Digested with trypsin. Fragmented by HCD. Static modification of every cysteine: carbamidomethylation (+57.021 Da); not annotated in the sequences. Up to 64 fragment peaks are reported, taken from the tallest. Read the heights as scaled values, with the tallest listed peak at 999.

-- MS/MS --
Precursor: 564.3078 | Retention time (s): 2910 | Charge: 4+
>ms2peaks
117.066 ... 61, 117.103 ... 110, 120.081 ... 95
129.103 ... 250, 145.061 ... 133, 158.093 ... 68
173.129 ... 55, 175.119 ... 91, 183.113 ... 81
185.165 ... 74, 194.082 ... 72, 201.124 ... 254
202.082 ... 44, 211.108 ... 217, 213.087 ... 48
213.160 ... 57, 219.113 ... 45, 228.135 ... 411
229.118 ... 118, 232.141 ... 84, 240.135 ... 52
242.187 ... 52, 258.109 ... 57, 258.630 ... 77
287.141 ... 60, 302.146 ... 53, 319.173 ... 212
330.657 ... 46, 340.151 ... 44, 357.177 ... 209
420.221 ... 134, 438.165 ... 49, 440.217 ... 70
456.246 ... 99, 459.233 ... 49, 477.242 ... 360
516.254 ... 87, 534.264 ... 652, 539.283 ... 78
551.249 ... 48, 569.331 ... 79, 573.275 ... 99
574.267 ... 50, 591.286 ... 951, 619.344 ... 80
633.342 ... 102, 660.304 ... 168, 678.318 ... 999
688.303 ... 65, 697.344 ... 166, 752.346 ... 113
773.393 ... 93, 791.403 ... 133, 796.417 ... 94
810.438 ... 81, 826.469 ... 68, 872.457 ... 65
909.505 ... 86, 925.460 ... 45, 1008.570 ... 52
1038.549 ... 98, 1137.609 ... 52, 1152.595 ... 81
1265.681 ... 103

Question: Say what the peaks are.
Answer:
y1+ +R: 175.119
y2+ +G: 232.141
y3+ +S: 319.173
y4+ +T: 420.221
y5+ +G: 477.242
y6+ +G: 534.264
y7+ +G: 591.286
y8+ +S: 678.318
y9+ +L: 791.403
b2+ +VQ: 228.135
b3+ +E: 357.177
b4+ +V: 456.246
b5+ +L: 569.331
b7+ +KE: 826.469
b9+ +PD: 1038.549
b11+ +GG: 1152.595
b12+ +L: 1265.681
b12++: 633.342
y1-NH3+: 158.093
y3-NH3+: 302.146
y5-H2O+: 459.233
y6-H2O+: 516.254
y6-H2O++: 258.630
y7-H2O+: 573.275
y7-H2O++: 287.141
y8-H2O+: 660.304
y8-H2O++: 330.657
y9-H2O+: 773.393
y10-H2O+: 872.457
b2-NH3+: 211.108
b3-NH3+: 340.151
b10-H2O++: 539.283
SG-CO internal: 117.066
SG internal: 145.061
LS-CO internal: 173.129
LS-H2O internal: 183.113
VL-CO internal: 185.165
LS internal: 201.124
SGG internal: 202.082
PD internal: 213.087
VL internal: 213.160
EV internal: 229.118
LK internal: 242.187
QE internal: 258.109
PDGGL internal: 440.217

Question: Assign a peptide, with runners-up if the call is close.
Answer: VQEVLKEPDGGLVVLSGGGTSGR, 99%

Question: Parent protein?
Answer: Glucokinase regulatory protein (GCKR, Q14397), residues 90 to 112.

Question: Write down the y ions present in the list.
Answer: y1, y2, y3, y4, y5, y6, y7, y8 and y9.

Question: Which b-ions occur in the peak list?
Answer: b2, b3, b4, b5, b7, b9, b11 and b12.